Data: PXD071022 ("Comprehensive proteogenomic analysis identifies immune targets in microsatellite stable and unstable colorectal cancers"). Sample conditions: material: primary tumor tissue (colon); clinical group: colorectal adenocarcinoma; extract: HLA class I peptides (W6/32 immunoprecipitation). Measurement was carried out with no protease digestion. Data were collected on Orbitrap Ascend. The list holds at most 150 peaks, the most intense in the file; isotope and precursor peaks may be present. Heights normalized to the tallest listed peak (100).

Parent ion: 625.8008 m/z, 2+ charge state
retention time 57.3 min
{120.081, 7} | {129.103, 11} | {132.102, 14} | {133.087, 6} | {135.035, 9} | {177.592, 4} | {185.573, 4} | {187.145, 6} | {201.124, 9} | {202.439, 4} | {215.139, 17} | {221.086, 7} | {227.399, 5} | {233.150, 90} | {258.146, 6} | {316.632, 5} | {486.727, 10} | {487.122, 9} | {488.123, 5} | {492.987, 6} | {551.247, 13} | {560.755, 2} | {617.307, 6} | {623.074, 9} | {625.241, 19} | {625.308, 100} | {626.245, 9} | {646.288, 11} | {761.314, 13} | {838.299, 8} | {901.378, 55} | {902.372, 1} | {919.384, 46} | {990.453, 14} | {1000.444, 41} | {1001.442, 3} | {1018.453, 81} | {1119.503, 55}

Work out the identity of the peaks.
132.102: y1, 233.150: y2, 258.146: b2, 646.288: b5, 761.314: b6, 919.384: b8, 1018.453: b9, 1119.503: b10, 215.139: y2-18, 901.378: b8-18, 1000.444: b9-18, 551.247: b10-18^2, 990.453: a9, 201.124: internal TV, 1001.442: b9-18+i

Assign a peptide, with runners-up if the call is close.
KEEQMDGTVTL (prob. 99%)

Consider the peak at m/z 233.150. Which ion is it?
m/z 233.150, ion y2, the last 2 residues (TL), charge 1+.

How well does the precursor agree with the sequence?
Theory gives m/z 625.8003; the error is then +0.8 ppm.

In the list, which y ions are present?
y1 and y2.

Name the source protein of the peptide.
DNA damage-binding protein 1 (DDB1, Q16531), residues 287 to 297.